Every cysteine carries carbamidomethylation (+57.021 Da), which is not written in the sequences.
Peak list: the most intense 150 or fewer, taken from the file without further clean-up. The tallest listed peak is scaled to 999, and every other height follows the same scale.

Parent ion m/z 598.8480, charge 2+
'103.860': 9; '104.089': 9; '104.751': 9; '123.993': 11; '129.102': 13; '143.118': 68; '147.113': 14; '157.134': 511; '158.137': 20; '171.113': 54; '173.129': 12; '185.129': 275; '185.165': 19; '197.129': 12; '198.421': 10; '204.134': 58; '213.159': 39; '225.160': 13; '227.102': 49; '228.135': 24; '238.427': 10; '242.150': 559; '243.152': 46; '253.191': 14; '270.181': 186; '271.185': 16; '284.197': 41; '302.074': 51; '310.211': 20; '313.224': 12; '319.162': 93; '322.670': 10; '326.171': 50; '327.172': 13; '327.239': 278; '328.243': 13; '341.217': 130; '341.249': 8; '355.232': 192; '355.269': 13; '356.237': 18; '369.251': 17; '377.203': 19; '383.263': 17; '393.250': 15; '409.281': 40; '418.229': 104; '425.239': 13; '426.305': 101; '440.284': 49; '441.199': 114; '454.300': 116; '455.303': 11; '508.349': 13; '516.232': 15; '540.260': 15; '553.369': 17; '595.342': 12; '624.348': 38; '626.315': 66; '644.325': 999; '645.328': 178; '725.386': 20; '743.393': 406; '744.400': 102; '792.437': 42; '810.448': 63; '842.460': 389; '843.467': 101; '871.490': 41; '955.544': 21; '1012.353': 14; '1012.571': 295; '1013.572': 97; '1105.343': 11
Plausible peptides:
#1 ALGLVVPEVN[+0.9840]GK - 99%
Elemental formula: C54H93N13O17 | Backbone bonds with an ion: 9 of 11 | Protein's organism: Liquorilactobacillus hordei
Peak identities: y1+ = 147.113, y2+ = 204.134, y3+ = 319.162, y4+ = 418.229, y6+ = 644.325, y6++ = 322.670, y7+ = 743.393, y8+ = 842.460, y9+ = 955.544, y10+ = 1012.571, b2+ = 185.129, b3+ = 242.150, b4+ = 355.232, b5+ = 454.300, b6+ = 553.369, y1-H2O+ = 129.102, y6-H2O+ = 626.315, y7-H2O+ = 725.386, a2+ = 157.134, a4+ = 327.239, a5+ = 426.305, int LG-CO = 143.118, int LG = 171.113, int LV-CO = 185.165, int VP = 197.129, int LV = 213.159, int PE = 227.102, int GLV = 270.181, int LGL = 284.197, int VPE = 326.171, int GLVV = 369.251, int LGLV = 383.263, int LVVP = 409.281, int VVPE = 425.239, int PEVN[+0.9840] = 441.199, a2+ 13C = 158.137, b3+ 13C = 243.152, int GLV 13C = 271.185, int VPE 13C = 327.172, a4+ 13C = 328.243, b4+ 13C = 356.237, b5+ 13C = 455.303, y6+ 13C = 645.328, y7+ 13C = 744.400, y8+ 13C = 843.467, y10+ 13C = 1013.572

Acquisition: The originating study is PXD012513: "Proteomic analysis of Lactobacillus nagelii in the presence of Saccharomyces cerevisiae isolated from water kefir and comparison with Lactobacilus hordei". Conditions of this sample: organism: Liquorilactobacillus hordei; strain: TMW 1.1822; material: whole culture cells; treatment: none (single culture); time: 10 hour; medium: water kefir medium. The digestion used trypsin. Acquisition details: instrument Q Exactive HF, fragmentation HCD.